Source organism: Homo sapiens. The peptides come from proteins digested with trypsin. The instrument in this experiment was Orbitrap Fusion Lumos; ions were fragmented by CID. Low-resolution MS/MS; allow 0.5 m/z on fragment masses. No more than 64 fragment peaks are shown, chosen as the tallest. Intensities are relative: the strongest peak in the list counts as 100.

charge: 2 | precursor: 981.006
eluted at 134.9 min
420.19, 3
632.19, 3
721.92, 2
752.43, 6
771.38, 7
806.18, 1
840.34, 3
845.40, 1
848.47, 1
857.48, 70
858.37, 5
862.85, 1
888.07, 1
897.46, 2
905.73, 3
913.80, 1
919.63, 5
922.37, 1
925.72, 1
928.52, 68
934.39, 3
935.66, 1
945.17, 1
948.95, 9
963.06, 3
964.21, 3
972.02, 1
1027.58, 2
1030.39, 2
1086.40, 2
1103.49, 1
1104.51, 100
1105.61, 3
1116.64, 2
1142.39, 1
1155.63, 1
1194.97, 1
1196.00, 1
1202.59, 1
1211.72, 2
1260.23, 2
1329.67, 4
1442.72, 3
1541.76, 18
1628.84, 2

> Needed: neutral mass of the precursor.
That works out to 1959.997 Da: (m/z − 1.00728) × 2.

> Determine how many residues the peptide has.
Number of residues: 17.

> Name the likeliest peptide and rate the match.
[+229.1629]-EGTDSSQGIPQLVSNIS
Probability correct: 99%

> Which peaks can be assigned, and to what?
  420.19 y4
  840.34 y8-NH3
  857.48 y8
  858.37 y8 13C
  934.39 b7
  1027.58 y10
  1104.51 b9
  1105.61 b9 13C
  1442.72 b12
  1541.76 b13
  1628.84 b14

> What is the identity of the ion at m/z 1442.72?
The peak at m/z 1442.72 comes from b12, that is, the first 12 residues (EGTDSSQGIPQL), charge 1+.